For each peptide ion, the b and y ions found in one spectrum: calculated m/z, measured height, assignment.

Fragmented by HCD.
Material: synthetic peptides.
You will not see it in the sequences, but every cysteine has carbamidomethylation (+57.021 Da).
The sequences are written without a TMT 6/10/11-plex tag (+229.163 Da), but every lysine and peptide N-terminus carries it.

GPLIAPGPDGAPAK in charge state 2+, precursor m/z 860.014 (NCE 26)
287.192 8 b1
376.276 11 y1
384.244 1 b2
497.328 20 b3
519.793 8 y9++
544.366 45 y3
555.311 4 y10++
610.413 67 b4
615.403 4 y4
672.424 50 y5
681.450 100 b5
716.922 6 y13++
778.502 2 b6
787.451 1 y6
835.524 5 b7
884.504 8 y7
941.525 9 y8
1038.578 91 y9
1047.604 29 b9
1104.625 2 b10
1109.615 38 y10
1175.662 15 b11
1222.699 5 y11
1343.752 4 b13
1432.836 4 y13

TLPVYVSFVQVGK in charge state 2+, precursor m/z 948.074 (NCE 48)
331.218 100 b1
376.276 12 y1
433.297 25 y2
444.302 48 b2
532.366 9 y3
541.355 5 b3
640.423 15 b4
660.424 4 y4
759.493 3 y5
803.486 8 b5
902.555 3 b6
989.587 2 b7
993.593 1 y7

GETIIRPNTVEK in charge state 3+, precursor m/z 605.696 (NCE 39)
253.163 23 y2++
287.192 15 b1
376.276 85 y1
416.234 38 b2
450.279 54 b6++
458.769 8 y6++
505.318 85 y2
517.282 77 b3
593.361 15 y8++
604.387 38 y3
630.366 100 b4
700.427 15 y10++
705.434 23 y4
720.406 15 b11++
743.450 31 b5
819.477 15 y5
916.530 46 y6

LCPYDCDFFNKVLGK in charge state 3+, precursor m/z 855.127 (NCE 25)
343.254 35 b1
376.276 16 y1
433.297 21 y2
501.857 6 y5++
503.285 33 b2
546.381 28 y3
558.879 12 y6++
632.413 7 y7++
645.450 17 y4
705.947 100 y8++
763.401 7 b4
843.476 88 y10++
878.428 41 b5
959.965 29 b11++
1009.499 28 b12++
1031.048 49 y13++
1066.042 21 b13++
1111.063 48 y14++
1153.486 45 b7